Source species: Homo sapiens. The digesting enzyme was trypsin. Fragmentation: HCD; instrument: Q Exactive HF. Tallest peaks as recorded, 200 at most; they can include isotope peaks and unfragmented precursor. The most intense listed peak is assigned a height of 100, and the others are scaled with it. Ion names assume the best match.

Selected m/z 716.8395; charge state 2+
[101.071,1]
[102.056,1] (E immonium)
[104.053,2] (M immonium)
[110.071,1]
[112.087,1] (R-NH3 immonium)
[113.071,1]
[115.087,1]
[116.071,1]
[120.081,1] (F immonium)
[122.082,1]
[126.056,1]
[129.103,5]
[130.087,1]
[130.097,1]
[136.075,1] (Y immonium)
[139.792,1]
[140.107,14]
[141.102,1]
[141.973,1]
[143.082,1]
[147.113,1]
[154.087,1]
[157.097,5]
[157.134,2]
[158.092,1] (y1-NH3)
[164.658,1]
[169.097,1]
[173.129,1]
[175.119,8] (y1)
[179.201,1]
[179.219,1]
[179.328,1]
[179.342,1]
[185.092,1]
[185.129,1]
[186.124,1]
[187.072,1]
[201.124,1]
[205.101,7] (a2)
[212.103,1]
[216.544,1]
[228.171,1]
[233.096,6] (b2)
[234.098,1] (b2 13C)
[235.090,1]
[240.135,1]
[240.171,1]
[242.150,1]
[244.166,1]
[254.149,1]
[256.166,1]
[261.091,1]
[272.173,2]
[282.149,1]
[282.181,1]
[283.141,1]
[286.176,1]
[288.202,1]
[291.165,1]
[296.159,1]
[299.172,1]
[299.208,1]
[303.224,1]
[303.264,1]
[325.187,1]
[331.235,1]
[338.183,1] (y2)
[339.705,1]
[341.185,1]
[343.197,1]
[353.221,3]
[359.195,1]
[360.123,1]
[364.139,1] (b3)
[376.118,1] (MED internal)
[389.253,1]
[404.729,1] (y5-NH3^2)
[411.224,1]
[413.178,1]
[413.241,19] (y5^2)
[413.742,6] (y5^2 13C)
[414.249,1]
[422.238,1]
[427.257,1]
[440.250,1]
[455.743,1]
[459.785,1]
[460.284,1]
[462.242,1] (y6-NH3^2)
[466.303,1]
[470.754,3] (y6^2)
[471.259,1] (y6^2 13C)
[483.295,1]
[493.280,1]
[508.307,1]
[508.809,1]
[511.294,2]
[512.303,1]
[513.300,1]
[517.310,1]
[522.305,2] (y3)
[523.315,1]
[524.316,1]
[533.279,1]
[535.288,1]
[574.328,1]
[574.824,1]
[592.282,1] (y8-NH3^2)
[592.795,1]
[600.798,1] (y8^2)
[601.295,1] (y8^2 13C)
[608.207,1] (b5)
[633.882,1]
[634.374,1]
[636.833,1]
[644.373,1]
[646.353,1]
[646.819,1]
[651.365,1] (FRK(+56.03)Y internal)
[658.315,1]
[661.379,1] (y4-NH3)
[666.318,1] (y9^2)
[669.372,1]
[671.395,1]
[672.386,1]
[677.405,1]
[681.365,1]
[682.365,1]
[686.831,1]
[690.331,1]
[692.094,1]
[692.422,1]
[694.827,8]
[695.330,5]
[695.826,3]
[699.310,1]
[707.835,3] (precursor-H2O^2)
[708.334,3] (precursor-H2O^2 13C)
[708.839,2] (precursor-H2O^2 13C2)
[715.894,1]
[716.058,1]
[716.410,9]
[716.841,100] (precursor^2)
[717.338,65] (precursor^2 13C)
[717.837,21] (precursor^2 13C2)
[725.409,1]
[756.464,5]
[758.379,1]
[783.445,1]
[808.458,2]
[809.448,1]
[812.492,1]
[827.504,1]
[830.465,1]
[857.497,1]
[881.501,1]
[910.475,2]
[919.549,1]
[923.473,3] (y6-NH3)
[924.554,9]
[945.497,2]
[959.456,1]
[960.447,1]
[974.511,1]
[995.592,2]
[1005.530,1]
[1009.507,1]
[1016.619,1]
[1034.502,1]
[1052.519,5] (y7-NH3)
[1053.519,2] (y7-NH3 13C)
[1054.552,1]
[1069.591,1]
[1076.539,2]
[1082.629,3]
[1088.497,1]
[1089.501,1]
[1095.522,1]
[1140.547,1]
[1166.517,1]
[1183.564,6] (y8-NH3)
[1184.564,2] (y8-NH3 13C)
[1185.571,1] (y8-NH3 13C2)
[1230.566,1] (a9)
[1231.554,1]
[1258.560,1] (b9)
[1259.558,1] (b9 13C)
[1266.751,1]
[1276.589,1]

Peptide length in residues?
It contains 10 residues.

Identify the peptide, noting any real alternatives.
TMMEDFRK(+56.03)YR
Confidence: 90%